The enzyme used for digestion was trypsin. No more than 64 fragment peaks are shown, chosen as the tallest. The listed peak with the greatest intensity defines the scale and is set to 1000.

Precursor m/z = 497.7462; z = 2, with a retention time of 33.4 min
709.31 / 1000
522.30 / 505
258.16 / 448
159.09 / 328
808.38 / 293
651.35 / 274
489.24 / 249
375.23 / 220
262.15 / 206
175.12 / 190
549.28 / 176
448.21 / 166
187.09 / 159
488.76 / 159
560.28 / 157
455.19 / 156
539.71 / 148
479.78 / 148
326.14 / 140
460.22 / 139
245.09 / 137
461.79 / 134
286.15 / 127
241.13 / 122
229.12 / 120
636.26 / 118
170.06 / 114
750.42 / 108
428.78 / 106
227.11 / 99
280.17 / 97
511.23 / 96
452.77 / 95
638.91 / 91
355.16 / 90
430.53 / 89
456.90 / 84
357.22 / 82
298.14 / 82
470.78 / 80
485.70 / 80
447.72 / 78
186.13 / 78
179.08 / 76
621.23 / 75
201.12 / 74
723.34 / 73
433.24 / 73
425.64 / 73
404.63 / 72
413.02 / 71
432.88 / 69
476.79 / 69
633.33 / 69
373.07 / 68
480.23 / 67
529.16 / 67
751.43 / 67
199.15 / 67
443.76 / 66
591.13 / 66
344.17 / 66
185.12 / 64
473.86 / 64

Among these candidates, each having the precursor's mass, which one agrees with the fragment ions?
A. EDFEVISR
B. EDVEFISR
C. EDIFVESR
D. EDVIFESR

EDVEFISR, listed as B. Tally of matched b and y ions: 3 for A, 5 for B, 2 for C and 3 for D.

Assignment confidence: confident
Peak annotations:
522.30 → y4+
651.35 → y5+
375.23 → y3+
175.12 → y1+
326.14 → b3-H2O+
750.42 → y6+
357.22 → y3-H2O+